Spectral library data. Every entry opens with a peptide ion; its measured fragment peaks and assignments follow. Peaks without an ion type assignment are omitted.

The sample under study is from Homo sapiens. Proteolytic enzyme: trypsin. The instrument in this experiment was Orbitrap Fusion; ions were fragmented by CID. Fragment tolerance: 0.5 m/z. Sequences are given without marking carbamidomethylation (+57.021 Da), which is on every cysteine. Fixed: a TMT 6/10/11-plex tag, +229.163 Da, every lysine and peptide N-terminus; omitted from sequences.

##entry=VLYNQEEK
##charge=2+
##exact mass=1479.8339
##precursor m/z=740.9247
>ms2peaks
[328.97,30] <b1>
[375.98,22] <y1>
[441.91,38] <b2>
[504.95,36] <y2>
[577.02,9] <a3>
[604.96,31] <b3>
[633.92,19] <y3>
[719.09,26] <b4>
[731.96,69] <precursor-H2O 2+>
[762.00,17] <y4>
[847.14,25] <b5>
[859.01,10] <y5-NH3>
[876.02,49] <y5>
[877.00,17] <y5 isotope>
[976.13,37] <b6>
[977.13,13] <b6 isotope>
[1039.12,76] <y6>
[1040.09,36] <y6 isotope>
[1105.14,39] <b7>
[1106.16,16] <b7 isotope>
[1152.22,100] <y7>
[1153.19,55] <y7 isotope>
Chance of being right: 98%

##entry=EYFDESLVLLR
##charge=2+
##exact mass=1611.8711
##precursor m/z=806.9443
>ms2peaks
[358.92,16] <b1>
[383.95,2] <y3-NH3>
[400.93,3] <y3>
[493.93,5] <a2>
[499.96,3] <y4>
[521.88,15] <b2>
[640.93,4] <a3>
[668.91,12] <b3>
[669.94,5] <b3 isotope>
[700.03,32] <y6>
[701.06,7] <y6 isotope>
[765.91,9] <b4-H2O>
[783.92,100] <b4>
[797.47,17] <precursor-H2O 2+>
[811.04,5] <y7-H2O>
[829.07,87] <y7>
[912.96,22] <b5>
[913.98,8] <b5 isotope>
[944.14,14] <y8>
[945.05,7] <y8 isotope>
[982.03,14] <b6-H2O>
[983.02,6] <b6-H2O isotope>
[1000.06,14] <b6>
[1001.04,6] <b6 isotope>
[1091.20,21] <y9>
[1092.19,11] <y9 isotope>
[1095.09,7] <b7-H2O>
[1096.07,4] <b7-H2O isotope>
[1113.13,27] <b7>
[1114.09,10] <b7 isotope>
[1212.21,25] <b8>
[1213.22,17] <b8 isotope>
[1254.29,33] <y10>
[1255.27,21] <y10 isotope>
[1325.28,19] <b9>
[1326.31,12] <b9 isotope>
[1438.44,12] <b10>
[1439.43,8] <b10 isotope>
Chance of being right: 99%